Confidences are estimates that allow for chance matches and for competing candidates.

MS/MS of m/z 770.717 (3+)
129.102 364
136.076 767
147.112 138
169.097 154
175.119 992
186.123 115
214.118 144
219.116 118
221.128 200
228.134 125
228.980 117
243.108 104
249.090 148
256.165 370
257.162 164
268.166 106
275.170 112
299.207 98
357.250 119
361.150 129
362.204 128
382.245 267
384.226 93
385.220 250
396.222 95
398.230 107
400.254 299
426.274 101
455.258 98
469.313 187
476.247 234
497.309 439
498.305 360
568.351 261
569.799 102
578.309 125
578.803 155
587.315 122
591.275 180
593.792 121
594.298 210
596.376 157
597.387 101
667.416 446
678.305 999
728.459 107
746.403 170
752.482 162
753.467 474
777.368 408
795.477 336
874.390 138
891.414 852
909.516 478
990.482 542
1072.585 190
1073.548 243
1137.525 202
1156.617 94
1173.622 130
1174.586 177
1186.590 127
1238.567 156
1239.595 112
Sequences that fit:
1. KGLTPAVQNYTM[Oxidation]VNVSDNSGAK, 0.99
PTMs: oxidation on M12; Theoretical neutral mass: 2309.1322 Da; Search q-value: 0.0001; Neutral mass: 2309.129 Da; Order not shown by the fragments: K1-G2, G20-A21
Assignments:
129.102 364 y1-H2O
136.076 767 imm(Y)
147.112 138 y1
169.097 154 b2-NH3
175.119 992 unassigned
186.123 115 b2
214.118 144 int VN
219.116 118 unassigned
221.128 200 unassigned
228.134 125 int VQ
228.980 117 unassigned
243.108 104 int QN
249.090 148 int TM[Oxidation]
256.165 370 unassigned
257.162 164 y3-H2O
268.166 106 int PAV
275.170 112 y3
299.207 98 b3
357.250 119 unassigned
361.150 129 unassigned
362.204 128 y4
382.245 267 b4-H2O
384.226 93 unassigned
385.220 250 unassigned
396.222 95 int PAVQ
398.230 107 unassigned
400.254 299 b4
426.274 101 unassigned
455.258 98 b9 2+
469.313 187 a5
476.247 234 y5
497.309 439 b5
498.305 360 unassigned
568.351 261 b6
569.799 102 unassigned
578.309 125 b11-H2O 2+
578.803 155 b11-NH3 2+
587.315 122 b11 2+
591.275 180 y6
593.792 121 unassigned
594.298 210 unassigned
596.376 157 unassigned
597.387 101 unassigned
667.416 446 b7
678.305 999 y7
728.459 107 unassigned
746.403 170 unassigned
752.482 162 unassigned
753.467 474 unassigned
777.368 408 y8
795.477 336 b8
874.390 138 y9-NH3
891.414 852 y9
909.516 478 b9
990.482 542 y10
1072.585 190 b10
1073.548 243 unassigned
1137.525 202 y11
1156.617 94 b11-NH3
1173.622 130 b11
1174.586 177 unassigned
1186.590 127 unassigned
1238.567 156 y12
1239.595 112 unassigned

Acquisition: The sample: organism: Metallosphaera javensis; material: whole cells; treatment: none (host monoculture). The protease here was trypsin. MS/MS on Orbitrap Exploris 480, fragmentation by HCD.